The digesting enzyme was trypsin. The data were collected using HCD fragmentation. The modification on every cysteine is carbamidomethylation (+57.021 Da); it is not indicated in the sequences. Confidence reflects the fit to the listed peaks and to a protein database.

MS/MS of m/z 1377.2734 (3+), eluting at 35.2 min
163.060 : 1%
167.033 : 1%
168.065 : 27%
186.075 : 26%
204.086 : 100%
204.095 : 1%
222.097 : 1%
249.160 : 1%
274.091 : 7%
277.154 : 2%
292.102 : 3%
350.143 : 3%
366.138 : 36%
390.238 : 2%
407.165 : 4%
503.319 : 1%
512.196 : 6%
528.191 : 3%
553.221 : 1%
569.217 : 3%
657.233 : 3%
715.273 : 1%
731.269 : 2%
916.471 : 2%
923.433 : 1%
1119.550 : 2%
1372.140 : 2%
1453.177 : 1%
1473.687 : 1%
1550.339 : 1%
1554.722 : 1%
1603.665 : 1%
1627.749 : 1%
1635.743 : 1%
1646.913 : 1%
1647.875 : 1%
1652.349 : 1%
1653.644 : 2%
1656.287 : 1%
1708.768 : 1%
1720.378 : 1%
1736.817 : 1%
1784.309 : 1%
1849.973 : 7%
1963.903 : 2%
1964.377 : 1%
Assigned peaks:
| m/z | ion |
|---|---|
| 916.471 | y9 |
| 277.154 | b2 +YI |
| 390.238 | b3 +I |
| 503.319 | b4 +I |
| 249.160 | a2 |
| 168.065 | oxonium HexNAc-2H2O |
| 186.075 | oxonium HexNAc-H2O |
| 204.086 | oxonium HexNAc |
| 366.138 | oxonium HexHexNAc |
| 512.196 | oxonium HexHexNAcFuc |
| 528.191 | oxonium Hex2HexNAc |
| 1646.913 | Y0 |
| 1849.973 | Y1 |
Candidates:
1. YIIILDPAISGNETK with an N-glycan of about 2483 Da, composition not settled [fairly confident]